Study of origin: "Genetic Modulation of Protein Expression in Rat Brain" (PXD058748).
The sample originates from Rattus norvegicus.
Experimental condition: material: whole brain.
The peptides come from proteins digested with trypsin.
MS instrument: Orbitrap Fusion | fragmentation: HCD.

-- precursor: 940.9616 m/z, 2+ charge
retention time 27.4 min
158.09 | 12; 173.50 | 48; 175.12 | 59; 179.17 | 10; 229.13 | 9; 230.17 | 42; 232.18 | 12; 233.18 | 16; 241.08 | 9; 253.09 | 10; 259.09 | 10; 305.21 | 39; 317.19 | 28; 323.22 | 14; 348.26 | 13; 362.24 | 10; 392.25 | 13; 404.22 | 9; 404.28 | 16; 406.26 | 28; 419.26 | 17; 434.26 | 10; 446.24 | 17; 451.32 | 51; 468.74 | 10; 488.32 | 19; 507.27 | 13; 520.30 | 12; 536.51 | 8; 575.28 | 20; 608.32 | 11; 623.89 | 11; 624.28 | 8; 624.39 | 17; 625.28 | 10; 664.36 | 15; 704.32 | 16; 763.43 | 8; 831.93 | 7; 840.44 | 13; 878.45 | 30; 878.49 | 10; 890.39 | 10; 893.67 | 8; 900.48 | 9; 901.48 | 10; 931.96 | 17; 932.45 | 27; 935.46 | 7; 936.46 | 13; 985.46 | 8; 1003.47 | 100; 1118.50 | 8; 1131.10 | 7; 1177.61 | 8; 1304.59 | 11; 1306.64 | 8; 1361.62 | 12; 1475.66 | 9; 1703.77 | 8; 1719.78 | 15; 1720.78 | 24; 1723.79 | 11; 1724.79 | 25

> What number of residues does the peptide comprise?
Number of residues: 15.

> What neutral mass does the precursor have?
1879.909 Da, the result of (m/z minus 1.00728) times 2.

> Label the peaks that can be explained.
  158.09 y1-NH3
  175.12 y1
  229.13 y2-NH3
  241.08 EE-H2O internal
  259.09 EE internal
  305.21 whole tag
  317.19 y3
  406.26 b1
  446.24 y4
  520.30 b2
  575.28 y5
  664.36 b4
  704.32 y6
  763.43 b5
  878.45 b6
  890.39 y8
  931.96 precursor-H2O++
  932.45 precursor-NH3++
  985.46 y9-H2O
  1003.47 y9
  1118.50 y10
  1177.61 b9
  1304.59 y12
  1306.64 b10
  1361.62 y13
  1475.66 y14

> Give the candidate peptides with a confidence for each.
(tmtpro)-TNGSVDLGEEEEAAR 99%

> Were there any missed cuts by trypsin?
None present.

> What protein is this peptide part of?
55 kDa erythrocyte membrane protein (Mpp1, Q6F6B2), residues 54 to 68.

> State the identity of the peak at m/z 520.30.
Peak m/z 520.30 -> b2: the first 2 residues (TN), charge 1+.